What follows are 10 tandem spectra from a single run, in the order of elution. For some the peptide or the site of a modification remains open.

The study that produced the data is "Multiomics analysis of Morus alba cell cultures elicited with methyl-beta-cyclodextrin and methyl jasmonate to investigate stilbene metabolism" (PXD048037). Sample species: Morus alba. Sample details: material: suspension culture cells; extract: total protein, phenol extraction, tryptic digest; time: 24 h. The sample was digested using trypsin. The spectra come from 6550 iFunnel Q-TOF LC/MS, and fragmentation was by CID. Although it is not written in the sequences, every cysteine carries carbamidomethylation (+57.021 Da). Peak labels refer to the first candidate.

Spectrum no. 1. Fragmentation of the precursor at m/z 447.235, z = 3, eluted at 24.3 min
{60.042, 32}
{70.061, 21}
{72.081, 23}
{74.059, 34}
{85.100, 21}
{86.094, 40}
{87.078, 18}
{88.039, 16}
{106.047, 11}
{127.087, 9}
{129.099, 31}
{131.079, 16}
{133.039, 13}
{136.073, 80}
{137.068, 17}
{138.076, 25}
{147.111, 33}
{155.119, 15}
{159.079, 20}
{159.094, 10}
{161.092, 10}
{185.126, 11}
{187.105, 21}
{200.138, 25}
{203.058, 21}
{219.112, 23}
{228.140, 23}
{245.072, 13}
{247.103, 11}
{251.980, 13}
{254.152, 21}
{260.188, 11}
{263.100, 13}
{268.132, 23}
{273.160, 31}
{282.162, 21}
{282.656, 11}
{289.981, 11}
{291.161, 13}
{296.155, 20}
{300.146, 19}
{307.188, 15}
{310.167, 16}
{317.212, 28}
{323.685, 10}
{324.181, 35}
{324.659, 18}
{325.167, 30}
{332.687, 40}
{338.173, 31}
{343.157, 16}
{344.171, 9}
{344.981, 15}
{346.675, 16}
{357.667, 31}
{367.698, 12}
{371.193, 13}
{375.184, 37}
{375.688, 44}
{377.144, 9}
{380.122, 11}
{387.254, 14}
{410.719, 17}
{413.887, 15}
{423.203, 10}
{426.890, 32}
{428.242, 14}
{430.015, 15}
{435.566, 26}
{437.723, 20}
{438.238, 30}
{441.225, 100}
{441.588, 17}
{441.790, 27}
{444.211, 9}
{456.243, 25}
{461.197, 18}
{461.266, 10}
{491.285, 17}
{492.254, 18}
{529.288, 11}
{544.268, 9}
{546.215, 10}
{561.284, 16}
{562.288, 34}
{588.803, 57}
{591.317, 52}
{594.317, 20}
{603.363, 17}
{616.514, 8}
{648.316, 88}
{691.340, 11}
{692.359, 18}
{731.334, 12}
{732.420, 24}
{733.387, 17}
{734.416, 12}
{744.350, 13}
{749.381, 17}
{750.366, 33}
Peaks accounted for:
m/z 147.111: y1 +K
m/z 74.059: y1++
m/z 317.212: y3 +GI
m/z 561.284: y5 +DE
m/z 648.316: y6 +S
m/z 324.659: y6++
m/z 749.381: y7 +T
m/z 375.184: y7++
m/z 588.803: y11++
m/z 591.317: b5
m/z 296.155: b5++
m/z 692.359: b6 +T
m/z 346.675: b6++
m/z 428.242: y4-H2O
m/z 544.268: y5-NH3
m/z 461.197: b4-NH3
m/z 338.173: b6-NH3++
m/z 441.225: prec-H2O+++
m/z 86.094: imm(L/I)
m/z 88.039: imm(D)
m/z 136.073: imm(Y)
Rank 1: YKEGLTSDEGIK [leaning]

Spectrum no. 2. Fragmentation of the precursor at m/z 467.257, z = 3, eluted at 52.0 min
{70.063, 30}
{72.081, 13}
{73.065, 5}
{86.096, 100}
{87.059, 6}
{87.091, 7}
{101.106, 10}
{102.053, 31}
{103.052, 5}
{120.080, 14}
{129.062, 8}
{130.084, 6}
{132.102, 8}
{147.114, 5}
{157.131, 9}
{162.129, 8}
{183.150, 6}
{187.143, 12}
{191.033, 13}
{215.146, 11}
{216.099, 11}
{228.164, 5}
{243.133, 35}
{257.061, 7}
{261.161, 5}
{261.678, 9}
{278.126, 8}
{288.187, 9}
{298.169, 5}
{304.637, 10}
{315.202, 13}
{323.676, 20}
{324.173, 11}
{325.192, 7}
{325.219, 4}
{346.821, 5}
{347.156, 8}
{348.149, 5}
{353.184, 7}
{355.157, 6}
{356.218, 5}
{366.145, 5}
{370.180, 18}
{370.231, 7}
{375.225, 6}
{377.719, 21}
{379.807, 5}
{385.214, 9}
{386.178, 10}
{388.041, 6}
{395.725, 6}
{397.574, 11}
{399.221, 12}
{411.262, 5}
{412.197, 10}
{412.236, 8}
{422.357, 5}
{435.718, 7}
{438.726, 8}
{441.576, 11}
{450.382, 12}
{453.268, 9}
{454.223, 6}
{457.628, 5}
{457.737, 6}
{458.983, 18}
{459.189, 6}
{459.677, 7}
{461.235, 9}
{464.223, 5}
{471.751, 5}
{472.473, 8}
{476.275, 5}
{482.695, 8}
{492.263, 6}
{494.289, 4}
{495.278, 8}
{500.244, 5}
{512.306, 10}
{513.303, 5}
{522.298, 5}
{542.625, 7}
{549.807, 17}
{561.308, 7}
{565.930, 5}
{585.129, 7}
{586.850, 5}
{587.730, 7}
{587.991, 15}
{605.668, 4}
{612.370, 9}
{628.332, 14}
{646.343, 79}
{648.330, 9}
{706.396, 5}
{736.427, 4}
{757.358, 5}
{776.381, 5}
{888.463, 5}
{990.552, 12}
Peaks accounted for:
m/z 147.114: y1 +K
m/z 375.225: y3 +VE
m/z 646.343: y6 +PSS
m/z 323.676: y6++
m/z 888.463: y8 +LE
m/z 549.807: y10++ +PL
m/z 399.221: b4
m/z 512.306: b5 +L
m/z 130.084: y1-NH3
m/z 628.332: y6-H2O
m/z 757.358: y7-H2O
m/z 494.289: b5-H2O
m/z 736.427: b7-H2O
m/z 187.143: a2
m/z 356.218: internal LLE
m/z 411.262: internal SPLL
m/z 70.063: imm(P)
m/z 72.081: imm(V)
m/z 86.096: imm(L/I)
m/z 101.106: imm(K)
Rank 1: ITSPLLEPSSVEK [leaning]

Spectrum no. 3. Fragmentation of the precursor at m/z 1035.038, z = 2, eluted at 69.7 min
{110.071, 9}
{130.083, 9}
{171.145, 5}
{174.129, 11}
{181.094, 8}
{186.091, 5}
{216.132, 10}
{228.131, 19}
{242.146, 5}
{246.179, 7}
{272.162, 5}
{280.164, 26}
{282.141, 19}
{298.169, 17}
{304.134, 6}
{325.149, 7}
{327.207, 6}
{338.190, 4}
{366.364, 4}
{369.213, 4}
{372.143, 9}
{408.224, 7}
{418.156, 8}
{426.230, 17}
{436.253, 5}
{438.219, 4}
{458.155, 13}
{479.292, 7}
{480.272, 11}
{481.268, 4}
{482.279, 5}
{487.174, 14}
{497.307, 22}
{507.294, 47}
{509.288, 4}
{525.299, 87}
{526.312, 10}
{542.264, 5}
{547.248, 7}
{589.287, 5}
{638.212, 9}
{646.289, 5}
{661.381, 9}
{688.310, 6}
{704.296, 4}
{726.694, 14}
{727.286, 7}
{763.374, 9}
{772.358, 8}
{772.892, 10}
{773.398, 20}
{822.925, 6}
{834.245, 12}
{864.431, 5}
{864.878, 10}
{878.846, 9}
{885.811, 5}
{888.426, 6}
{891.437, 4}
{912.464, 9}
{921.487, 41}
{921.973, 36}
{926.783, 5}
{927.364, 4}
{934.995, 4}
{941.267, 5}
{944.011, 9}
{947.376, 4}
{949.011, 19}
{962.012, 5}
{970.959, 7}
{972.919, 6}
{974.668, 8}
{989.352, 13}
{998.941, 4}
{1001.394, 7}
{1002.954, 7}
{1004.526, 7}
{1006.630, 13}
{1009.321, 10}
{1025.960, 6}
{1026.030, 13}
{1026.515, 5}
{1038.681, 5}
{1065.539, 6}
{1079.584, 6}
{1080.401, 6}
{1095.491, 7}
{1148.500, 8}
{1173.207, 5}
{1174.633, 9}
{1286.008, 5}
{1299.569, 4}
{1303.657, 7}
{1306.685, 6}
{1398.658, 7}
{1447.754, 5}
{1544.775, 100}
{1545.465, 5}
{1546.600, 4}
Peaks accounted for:
m/z 246.179: y2 +VK
m/z 763.374: y7
m/z 891.437: y8 +Q
m/z 1004.526: y9 +L
m/z 1174.633: y11 +GL
m/z 1303.657: y12 +E
m/z 1447.754: y14 +GS
m/z 1544.775: y15 +P
m/z 772.892: y15++
m/z 921.487: y18++ +PTV
m/z 228.131: b3 +AGV
m/z 426.230: b5 +PT
m/z 525.299: b6 +V
m/z 1065.539: b12
m/z 1306.685: b14 +LQ
m/z 130.083: y1-NH3
m/z 864.431: y17-NH3++
m/z 912.464: y18-H2O++
m/z 962.012: y19-H2O++
m/z 408.224: b5-H2O
m/z 507.294: b6-H2O
m/z 497.307: a6
m/z 1026.030: prec-H2O++
m/z 1026.515: prec-NH3++
Rank 1: AGVPTVPGSEGLLQSTEEAVK [confident]
Cleavages seen: 10 of 20
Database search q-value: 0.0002

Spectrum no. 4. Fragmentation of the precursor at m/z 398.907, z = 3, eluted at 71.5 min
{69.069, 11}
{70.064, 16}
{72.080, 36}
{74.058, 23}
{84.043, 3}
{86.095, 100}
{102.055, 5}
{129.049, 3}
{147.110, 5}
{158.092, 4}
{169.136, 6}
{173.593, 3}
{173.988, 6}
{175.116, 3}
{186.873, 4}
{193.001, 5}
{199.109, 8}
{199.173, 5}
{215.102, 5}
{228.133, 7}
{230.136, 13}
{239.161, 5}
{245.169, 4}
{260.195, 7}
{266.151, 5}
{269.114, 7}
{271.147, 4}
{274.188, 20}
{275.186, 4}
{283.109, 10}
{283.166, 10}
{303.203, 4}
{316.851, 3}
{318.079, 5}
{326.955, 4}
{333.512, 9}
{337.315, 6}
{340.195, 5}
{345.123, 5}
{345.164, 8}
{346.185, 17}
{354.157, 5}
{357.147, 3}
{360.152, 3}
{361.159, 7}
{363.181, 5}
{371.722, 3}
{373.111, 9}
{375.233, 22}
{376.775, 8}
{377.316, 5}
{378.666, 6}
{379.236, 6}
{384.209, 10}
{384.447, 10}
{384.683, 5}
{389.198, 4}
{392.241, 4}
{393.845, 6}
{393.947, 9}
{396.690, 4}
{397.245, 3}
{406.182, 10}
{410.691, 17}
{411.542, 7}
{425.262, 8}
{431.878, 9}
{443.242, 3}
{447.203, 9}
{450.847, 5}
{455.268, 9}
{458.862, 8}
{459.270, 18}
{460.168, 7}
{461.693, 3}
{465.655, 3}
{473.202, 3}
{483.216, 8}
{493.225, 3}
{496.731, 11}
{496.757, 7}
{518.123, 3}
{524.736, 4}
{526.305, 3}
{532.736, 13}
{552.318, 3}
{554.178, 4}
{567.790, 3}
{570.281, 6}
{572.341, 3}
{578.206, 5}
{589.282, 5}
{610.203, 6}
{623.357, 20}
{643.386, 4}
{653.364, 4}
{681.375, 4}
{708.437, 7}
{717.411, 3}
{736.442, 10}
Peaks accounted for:
m/z 175.116: y1 +R
m/z 346.185: y3 +NG
m/z 173.593: y3++
m/z 459.270: y4 +I
m/z 230.136: y4++
m/z 572.341: y5 +I
m/z 643.386: y6 +A
m/z 455.268: b4
m/z 552.318: b5 +P
m/z 623.357: b6 +A
m/z 736.442: b7 +I
m/z 158.092: y1-NH3
m/z 266.151: internal PPA
m/z 379.236: internal LPPA
m/z 70.064: imm(P)
m/z 86.095: imm(L/I)
Rank 1: FPLPPAIINGR [fairly confident]
Cleavages seen: 6 of 10
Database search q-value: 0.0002

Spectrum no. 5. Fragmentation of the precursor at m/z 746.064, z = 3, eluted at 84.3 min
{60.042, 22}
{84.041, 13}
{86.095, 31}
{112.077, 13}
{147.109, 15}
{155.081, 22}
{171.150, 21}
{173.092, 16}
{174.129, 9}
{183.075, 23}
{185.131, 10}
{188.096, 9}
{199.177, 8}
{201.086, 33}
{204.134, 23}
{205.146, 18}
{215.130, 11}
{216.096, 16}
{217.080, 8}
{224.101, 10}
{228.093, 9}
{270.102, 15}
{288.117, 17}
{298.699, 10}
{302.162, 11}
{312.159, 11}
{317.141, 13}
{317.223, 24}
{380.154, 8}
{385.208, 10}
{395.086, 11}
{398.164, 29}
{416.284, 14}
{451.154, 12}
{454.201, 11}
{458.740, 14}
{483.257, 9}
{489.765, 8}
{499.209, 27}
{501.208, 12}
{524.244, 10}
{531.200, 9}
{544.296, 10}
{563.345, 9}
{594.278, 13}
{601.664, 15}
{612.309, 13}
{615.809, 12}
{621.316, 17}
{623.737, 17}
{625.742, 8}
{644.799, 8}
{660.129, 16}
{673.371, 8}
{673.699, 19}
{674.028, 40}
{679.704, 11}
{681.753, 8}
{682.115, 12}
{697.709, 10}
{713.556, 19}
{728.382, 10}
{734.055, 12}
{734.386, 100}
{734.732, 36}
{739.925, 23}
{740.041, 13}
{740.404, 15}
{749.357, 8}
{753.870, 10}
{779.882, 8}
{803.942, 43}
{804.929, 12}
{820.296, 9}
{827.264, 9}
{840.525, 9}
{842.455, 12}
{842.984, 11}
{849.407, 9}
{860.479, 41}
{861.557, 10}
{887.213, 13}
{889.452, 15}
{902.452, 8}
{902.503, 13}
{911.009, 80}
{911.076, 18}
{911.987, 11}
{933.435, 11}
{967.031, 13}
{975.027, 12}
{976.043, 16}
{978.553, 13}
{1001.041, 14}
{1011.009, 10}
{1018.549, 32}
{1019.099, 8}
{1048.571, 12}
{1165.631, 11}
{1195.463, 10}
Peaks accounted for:
m/z 204.134: y2 +GK
m/z 317.223: y3 +I
m/z 416.284: y4 +V
m/z 563.345: y5 +F
m/z 489.765: y9++
m/z 803.942: y15++
m/z 860.479: y16++ +L
m/z 911.009: y17++ +T
m/z 975.027: y18++ +Q
m/z 1018.549: y19++ +S
m/z 201.086: b2 +EA
m/z 288.117: b3 +S
m/z 902.503: y17-NH3++
m/z 183.075: b2-H2O
m/z 398.164: b4-H2O
m/z 499.209: b5-H2O
m/z 612.309: b6-H2O
m/z 902.452: b17-NH3++
m/z 173.092: a2
m/z 86.095: imm(L/I)
Rank 1: EASQTLESLLVSGDKDFVIGK [confident]
Cleavages seen: 10 of 20
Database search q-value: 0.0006

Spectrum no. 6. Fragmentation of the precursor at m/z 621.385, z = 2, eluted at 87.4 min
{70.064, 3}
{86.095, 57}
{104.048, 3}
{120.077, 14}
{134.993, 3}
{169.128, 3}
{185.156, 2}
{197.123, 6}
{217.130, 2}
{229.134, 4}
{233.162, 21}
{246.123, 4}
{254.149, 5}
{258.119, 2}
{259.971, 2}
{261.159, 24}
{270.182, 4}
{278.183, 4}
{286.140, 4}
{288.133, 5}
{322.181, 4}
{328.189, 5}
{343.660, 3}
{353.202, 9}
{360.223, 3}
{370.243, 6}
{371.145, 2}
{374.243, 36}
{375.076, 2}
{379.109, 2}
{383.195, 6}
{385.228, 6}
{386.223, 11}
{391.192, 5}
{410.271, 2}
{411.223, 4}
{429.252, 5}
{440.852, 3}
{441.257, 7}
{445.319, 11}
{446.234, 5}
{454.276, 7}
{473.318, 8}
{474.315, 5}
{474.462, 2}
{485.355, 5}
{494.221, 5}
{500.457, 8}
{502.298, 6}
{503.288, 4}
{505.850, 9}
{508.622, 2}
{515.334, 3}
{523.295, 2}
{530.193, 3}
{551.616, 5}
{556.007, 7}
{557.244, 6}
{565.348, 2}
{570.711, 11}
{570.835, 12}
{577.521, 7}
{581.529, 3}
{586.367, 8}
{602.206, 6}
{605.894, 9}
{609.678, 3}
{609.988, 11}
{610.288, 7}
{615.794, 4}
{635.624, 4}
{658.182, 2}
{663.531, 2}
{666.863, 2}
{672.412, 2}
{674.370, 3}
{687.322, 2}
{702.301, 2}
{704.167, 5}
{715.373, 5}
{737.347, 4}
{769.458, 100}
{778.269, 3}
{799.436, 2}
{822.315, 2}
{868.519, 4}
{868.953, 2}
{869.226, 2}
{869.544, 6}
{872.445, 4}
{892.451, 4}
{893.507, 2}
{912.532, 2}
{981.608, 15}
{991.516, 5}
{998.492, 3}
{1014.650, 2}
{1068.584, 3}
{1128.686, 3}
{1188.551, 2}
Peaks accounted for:
m/z 502.298: y4
m/z 672.412: y6 +VA
m/z 769.458: y7 +P
m/z 385.228: y7++
m/z 868.519: y8 +V
m/z 981.608: y9 +L
m/z 1128.686: y10 +F
m/z 261.159: b2 +IF
m/z 374.243: b3 +L
m/z 473.318: b4 +V
m/z 370.243: y3-NH3
m/z 328.189: y6-NH3++
m/z 233.162: a2
m/z 445.319: a4
m/z 286.140: internal VAD
m/z 383.195: internal PVAD
m/z 70.064: imm(P)
m/z 86.095: imm(L/I)
Rank 1: IFLVPVADVIR [confident]
Cleavages seen: 6 of 10
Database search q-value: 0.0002

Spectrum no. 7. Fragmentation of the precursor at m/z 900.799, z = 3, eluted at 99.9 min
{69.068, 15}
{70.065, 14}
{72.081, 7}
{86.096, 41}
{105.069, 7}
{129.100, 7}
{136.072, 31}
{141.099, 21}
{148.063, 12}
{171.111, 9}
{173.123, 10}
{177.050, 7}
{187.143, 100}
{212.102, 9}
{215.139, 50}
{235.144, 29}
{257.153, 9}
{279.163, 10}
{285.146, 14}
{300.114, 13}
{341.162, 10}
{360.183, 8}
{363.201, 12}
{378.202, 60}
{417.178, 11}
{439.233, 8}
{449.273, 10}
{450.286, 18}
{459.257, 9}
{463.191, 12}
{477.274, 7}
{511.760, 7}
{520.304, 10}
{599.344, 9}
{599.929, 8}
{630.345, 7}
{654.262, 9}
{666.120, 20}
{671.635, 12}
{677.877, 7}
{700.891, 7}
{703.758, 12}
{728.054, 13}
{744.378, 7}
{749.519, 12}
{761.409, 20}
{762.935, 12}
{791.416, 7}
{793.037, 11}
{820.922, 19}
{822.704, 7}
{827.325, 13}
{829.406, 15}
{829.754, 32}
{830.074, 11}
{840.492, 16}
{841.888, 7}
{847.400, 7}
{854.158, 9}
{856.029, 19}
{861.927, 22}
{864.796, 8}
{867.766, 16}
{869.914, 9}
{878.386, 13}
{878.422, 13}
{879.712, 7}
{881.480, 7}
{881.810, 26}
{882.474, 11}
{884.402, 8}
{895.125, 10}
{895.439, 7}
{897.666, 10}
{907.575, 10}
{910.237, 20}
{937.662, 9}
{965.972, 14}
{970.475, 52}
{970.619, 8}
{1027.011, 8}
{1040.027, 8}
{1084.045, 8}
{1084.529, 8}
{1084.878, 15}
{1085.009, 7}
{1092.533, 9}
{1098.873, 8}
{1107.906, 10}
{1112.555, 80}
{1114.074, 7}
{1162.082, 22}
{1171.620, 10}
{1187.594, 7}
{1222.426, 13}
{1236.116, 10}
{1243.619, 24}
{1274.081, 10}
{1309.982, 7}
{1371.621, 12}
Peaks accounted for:
m/z 1371.621: y10
m/z 820.922: y12++ +IR
m/z 878.422: y13++ +D
m/z 970.475: y15++ +PS
m/z 1027.011: y16++ +L
m/z 1084.045: y17++ +N
m/z 1112.555: y18++ +G
m/z 1162.082: y19++ +V
m/z 1243.619: y20++ +Y
m/z 215.139: b2 +TI
m/z 378.202: b3 +Y
m/z 477.274: b4 +V
m/z 761.409: b7 +GNL
m/z 439.233: y3-H2O
m/z 869.914: y13-NH3++
m/z 459.257: b4-H2O
m/z 1187.594: b20-NH3++
m/z 187.143: a2
m/z 449.273: a4
m/z 895.125: prec-NH3+++
m/z 70.065: imm(P)
m/z 72.081: imm(V)
m/z 86.096: imm(L/I)
Rank 1: TIYVGNLPSDIREWEIEDLFYK [fairly confident]
Cleavages seen: 9 of 21
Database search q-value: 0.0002

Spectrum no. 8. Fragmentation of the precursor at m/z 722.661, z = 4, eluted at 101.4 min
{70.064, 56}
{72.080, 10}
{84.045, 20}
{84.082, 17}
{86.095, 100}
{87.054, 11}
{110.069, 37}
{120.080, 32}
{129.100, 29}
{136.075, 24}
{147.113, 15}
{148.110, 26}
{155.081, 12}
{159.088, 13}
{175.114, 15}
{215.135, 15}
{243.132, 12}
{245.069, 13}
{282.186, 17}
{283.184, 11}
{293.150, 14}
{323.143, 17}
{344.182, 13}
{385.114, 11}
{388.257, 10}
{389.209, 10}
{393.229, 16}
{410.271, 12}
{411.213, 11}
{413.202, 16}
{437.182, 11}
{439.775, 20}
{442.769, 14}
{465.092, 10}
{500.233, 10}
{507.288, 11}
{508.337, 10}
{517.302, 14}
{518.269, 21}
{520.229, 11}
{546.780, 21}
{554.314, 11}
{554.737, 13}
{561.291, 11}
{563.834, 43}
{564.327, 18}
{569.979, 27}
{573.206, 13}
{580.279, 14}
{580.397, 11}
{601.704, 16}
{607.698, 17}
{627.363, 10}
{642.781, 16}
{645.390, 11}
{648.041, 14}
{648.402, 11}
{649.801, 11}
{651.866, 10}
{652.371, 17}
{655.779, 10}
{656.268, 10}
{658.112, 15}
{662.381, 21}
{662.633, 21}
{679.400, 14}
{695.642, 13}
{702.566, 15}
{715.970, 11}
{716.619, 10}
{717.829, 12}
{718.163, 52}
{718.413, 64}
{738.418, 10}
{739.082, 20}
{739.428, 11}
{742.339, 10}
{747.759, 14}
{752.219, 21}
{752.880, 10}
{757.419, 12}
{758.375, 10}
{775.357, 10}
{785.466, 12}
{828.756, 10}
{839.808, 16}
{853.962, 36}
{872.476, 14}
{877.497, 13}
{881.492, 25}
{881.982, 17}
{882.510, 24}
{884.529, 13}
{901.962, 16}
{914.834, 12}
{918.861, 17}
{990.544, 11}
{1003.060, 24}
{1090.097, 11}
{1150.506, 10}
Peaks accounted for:
m/z 147.113: y1 +K
m/z 388.257: y3 +QI
m/z 648.402: y5 +FL
m/z 785.466: y6 +H
m/z 884.529: y7 +V
m/z 442.769: y7++
m/z 507.288: y8++ +E
m/z 563.834: y9++ +I
m/z 853.962: y15++
m/z 882.510: y24+++
m/z 243.132: b2 +EI
m/z 344.182: b3 +T
m/z 881.492: b17++
m/z 679.400: b13-H2O++
m/z 872.476: b17-H2O++
m/z 215.135: a2
m/z 718.163: prec-H2O++++
m/z 718.413: prec-NH3++++
m/z 70.064: imm(P)
m/z 72.080: imm(V)
m/z 84.045: imm(E-H2O)
m/z 84.082: imm(K-NH3)
m/z 86.095: imm(L/I)
m/z 110.069: imm(H)
m/z 120.080: imm(F)
Rank 1: EITTTKPLALLGHGITDIEVHFLQIK [fairly confident]
Cleavages seen: 10 of 25
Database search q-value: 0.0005

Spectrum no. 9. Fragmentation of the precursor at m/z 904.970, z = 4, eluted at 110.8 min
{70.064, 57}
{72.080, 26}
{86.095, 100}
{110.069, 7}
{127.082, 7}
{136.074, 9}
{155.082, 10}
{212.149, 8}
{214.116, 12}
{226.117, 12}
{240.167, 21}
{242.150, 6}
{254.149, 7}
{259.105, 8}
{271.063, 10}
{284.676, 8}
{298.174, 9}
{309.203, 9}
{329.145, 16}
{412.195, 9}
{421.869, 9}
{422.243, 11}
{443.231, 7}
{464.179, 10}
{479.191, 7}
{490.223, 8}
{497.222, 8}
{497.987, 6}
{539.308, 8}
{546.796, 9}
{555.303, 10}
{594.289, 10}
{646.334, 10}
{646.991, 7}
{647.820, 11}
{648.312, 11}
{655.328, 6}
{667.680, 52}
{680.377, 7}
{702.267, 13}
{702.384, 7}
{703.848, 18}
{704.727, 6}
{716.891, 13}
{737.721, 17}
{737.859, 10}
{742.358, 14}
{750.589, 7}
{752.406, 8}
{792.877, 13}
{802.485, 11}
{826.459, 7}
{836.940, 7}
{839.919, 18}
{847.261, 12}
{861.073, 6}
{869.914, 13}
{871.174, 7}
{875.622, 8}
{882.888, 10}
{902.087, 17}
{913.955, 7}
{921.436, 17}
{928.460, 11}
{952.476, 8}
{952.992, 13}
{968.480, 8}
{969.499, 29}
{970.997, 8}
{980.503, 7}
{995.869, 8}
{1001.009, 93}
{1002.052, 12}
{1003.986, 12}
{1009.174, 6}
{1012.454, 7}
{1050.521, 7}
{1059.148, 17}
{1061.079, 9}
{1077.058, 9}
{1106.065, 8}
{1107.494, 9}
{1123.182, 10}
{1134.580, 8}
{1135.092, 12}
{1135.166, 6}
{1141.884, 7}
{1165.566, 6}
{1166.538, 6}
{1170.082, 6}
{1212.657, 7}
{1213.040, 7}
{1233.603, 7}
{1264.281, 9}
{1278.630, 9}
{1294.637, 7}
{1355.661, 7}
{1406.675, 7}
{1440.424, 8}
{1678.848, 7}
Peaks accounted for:
m/z 921.436: y7
m/z 1294.637: y10 +PYL
m/z 647.820: y10++
m/z 1678.848: y14
m/z 839.919: y14++
m/z 952.476: y16++ +PQ
m/z 1001.009: y17++ +P
m/z 667.680: y17+++
m/z 1106.065: y19++ +PI
m/z 737.721: y19+++
m/z 1134.580: y20++ +G
m/z 1170.082: y21++ +A
m/z 214.116: b2 +VN
m/z 329.145: b3 +D
m/z 702.384: b6 +LFL
m/z 1050.521: b9 +NYA
m/z 1165.566: b10 +D
m/z 1278.630: b11 +L
m/z 1406.675: b13 +AG
m/z 155.082: internal GP
m/z 226.117: internal PQ
m/z 242.150: internal LAG
m/z 490.223: internal NDLF
m/z 594.289: internal PPQVGD
m/z 70.064: imm(P)
m/z 72.080: imm(V)
m/z 86.095: imm(L/I)
m/z 110.069: imm(H)
m/z 136.074: imm(Y)
m/z 1135.092: y20++ isotope
Rank 1: VNDLFLNYADLAGPIPPQVGDLPYLETLM(ox)FHK [fairly confident]
Cleavages seen: 13 of 31
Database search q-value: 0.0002

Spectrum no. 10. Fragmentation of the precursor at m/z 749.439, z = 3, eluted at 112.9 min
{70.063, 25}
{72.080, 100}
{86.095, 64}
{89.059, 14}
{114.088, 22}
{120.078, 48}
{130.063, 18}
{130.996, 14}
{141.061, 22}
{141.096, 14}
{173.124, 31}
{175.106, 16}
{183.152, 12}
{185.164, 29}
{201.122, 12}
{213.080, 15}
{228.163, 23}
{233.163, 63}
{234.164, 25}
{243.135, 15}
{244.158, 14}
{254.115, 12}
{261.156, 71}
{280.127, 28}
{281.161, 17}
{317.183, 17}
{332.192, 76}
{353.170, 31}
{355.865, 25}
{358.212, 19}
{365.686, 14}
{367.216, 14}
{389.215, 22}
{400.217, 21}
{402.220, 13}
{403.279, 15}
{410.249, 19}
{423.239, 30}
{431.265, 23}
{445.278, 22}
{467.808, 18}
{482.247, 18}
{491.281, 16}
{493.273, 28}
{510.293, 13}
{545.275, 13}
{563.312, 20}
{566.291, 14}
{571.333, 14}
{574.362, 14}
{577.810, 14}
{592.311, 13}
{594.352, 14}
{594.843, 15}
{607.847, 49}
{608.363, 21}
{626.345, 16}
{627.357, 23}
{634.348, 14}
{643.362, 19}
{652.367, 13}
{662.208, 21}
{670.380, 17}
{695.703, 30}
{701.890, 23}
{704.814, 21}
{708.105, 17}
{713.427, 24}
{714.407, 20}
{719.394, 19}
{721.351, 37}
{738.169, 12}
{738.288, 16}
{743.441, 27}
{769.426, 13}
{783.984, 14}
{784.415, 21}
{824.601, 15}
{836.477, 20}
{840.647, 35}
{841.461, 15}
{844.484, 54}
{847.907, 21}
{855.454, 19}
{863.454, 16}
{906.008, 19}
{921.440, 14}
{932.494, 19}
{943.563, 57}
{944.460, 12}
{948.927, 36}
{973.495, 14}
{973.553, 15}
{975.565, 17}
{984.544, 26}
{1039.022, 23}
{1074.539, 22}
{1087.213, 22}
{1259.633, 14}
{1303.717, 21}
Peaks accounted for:
m/z 445.278: y4
m/z 743.441: y7 +NAL
m/z 844.484: y8 +T
m/z 943.563: y9 +V
m/z 261.156: b2 +LF
m/z 332.192: b3 +A
m/z 431.265: b4 +V
m/z 975.565: b10
m/z 1303.717: b14
m/z 201.122: y2-NH3
m/z 627.357: y13-H2O++
m/z 984.544: y21-H2O++
m/z 571.333: b6-H2O
m/z 670.380: b7-H2O
m/z 233.163: a2
m/z 400.217: internal TNAL
m/z 72.080: imm(V)
m/z 86.095: imm(L/I)
m/z 120.078: imm(F)
m/z 234.164: a2 isotope
Rank 1: LFAVGTVSSLVGTAVTNALINAK [fairly confident]
Cleavages seen: 8 of 22
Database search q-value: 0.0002